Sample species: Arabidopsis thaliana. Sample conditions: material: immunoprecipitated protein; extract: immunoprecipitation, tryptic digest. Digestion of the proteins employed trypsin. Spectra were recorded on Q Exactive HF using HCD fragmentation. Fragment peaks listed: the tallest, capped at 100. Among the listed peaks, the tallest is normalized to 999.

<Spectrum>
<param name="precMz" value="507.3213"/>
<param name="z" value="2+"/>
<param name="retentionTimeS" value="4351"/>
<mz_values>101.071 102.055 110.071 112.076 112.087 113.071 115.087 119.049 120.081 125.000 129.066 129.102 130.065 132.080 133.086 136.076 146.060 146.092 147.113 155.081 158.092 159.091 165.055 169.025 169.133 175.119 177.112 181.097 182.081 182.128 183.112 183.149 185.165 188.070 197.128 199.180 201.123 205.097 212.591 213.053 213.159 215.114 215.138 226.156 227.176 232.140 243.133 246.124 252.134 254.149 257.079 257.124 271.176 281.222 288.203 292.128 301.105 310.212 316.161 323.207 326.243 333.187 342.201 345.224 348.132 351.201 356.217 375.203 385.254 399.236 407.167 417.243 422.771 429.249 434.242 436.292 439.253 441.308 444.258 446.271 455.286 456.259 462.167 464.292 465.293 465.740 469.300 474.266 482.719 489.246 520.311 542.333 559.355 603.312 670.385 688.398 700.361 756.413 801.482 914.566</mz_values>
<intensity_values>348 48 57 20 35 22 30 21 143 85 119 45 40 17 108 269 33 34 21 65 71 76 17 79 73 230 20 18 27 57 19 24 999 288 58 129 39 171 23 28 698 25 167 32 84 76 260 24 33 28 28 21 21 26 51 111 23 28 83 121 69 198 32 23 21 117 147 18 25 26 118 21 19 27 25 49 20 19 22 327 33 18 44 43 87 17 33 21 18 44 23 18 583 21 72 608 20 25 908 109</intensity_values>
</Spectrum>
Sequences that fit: {"VLLELLTGR": 0.55, "VLLEILTGR": 0.10, "VLLELITGR": 0.10, "VLLEIITGR": 0.10}
Fragment annotation (top candidate): 102.055: immonium E; 112.087: immonium R-NH3; 158.092: y1-NH3; 175.119: y1; 185.165: a2; 197.128: int LT-H2O; 199.180: int LL-CO; 213.159: b2; 215.114: y2-NH3; 215.138: int LT; 227.176: int LL; 232.140: y2; 243.133: int LE; 271.176: y5-H2O++; 316.161: y3-NH3; 326.243: b3; 333.187: y3; 356.217: int LLE; 429.249: y4-NH3; 446.271: y4; 455.286: b4; 469.300: int LLEL; 542.333: y5-NH3; 559.355: y5; 670.385: y6-H2O; 688.398: y6; 801.482: y7; 914.566: y8